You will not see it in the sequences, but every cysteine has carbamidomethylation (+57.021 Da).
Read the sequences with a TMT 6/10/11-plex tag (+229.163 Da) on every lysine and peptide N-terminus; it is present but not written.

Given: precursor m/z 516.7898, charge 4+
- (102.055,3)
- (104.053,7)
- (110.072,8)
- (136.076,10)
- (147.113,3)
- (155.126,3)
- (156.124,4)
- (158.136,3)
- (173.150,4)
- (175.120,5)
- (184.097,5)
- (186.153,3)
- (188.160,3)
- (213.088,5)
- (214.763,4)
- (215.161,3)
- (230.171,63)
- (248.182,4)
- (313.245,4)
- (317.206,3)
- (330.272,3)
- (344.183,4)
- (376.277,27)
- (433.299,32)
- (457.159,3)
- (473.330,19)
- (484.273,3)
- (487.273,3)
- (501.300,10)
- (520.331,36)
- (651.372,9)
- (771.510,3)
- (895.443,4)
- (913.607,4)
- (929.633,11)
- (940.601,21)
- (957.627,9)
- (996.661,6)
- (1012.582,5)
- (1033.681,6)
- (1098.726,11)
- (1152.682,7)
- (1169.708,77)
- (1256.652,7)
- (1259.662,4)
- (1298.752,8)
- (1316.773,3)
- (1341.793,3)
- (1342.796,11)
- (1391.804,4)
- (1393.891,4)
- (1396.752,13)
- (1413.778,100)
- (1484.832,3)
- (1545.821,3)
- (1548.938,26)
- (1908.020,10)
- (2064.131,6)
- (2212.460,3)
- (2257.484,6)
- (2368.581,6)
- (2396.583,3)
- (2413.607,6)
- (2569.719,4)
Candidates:
  RDVKPDEDMSGK	very strong, 99%
PTMs: only the fixed ones | Molecular formula: C79[13C]12H153N20[15N]3O28S | Theoretical neutral mass: 2063.1290 Da | Precursor error: +0.5 ppm | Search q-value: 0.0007 | Source protein: Sickle tail protein homolog (KIAA1217, Q5T5P2) | Residues: 371-382 | Measured neutral mass: 2063.130 Da | Order not shown by the fragments: R1-D2, V3-K4, P5-D6
Fragment assignments: 1413.778 -> b8, 1169.708 -> b6, 230.171 -> tag ion, 520.331 -> y3, 433.299 -> y2, 376.277 -> y1, 940.601 -> b4-NH3, 1396.752 -> b8-NH3, 929.633 -> a4, 501.300 -> b2, 651.372 -> y4, 957.627 -> b4, 1298.752 -> b7, 1152.682 -> b6-NH3, 104.053 -> immonium M, 2064.131 -> p, 213.088 -> internal PD, 895.443 -> y6, 457.159 -> internal PDED, 102.055 -> immonium E, 484.273 -> b2-NH3

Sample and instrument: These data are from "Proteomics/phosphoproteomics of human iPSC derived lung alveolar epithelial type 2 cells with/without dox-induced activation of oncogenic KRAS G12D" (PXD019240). Sample organism: Homo sapiens. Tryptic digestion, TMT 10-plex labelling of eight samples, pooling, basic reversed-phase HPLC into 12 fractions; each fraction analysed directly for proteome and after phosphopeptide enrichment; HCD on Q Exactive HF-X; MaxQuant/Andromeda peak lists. Sample conditions: strain: iPSC line with NKX2-1 GFP and SFTPC tdTomato reporters; material: iPSC-derived alveolar epithelial type 2 cells; genotype: doxycycline-inducible KRAS G12D in AAVS1; extract: whole proteome; tmt mix: doxycycline vs vehicle. The digestion used trypsin. Instrument = Q Exactive HF-X. Multiply charged fragments may be listed at their singly charged m/z, since the data were charge-deconvoluted.